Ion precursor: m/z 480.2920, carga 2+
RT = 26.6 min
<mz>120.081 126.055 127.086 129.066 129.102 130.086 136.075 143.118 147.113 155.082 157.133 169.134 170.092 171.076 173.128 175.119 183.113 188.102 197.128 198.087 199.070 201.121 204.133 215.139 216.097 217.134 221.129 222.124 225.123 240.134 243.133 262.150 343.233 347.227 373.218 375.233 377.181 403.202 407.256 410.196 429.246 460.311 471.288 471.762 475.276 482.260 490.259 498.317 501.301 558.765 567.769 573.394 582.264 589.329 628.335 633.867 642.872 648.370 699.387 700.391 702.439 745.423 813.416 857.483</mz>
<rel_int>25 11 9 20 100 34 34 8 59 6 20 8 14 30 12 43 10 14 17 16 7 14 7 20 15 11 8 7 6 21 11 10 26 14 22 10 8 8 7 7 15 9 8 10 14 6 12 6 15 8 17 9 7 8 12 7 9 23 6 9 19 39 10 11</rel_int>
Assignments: y1 +K 147.113; y3 +SL 347.227; y4 +I 460.311; y5 +L 573.394; y6 +E 702.439; b6 700.391; y1-H2O 129.102; y1-NH3 130.086; y7-NH3++ 407.256; b2-H2O 240.134; b4-H2O 482.260; prec-H2O++ 471.288
First choice: EKELISLK (confident, 99%)
Modified residues: none | Elemental formula: C43H78N10O14 | Theoretical neutral mass: 958.5699 Da | Precursor mass error: -0.5 ppm | Intensity explained: 29% | Protein match: Large ribosomal subunit protein uL30y (RPL7B, P60040) | Location: 59-66 | Protein's organism: Arabidopsis thaliana

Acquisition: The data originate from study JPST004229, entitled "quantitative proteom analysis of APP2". The sample was taken from Arabidopsis thaliana. The digesting enzyme was trypsin. MS instrument: Orbitrap Exploris 480 | fragmentation: HCD.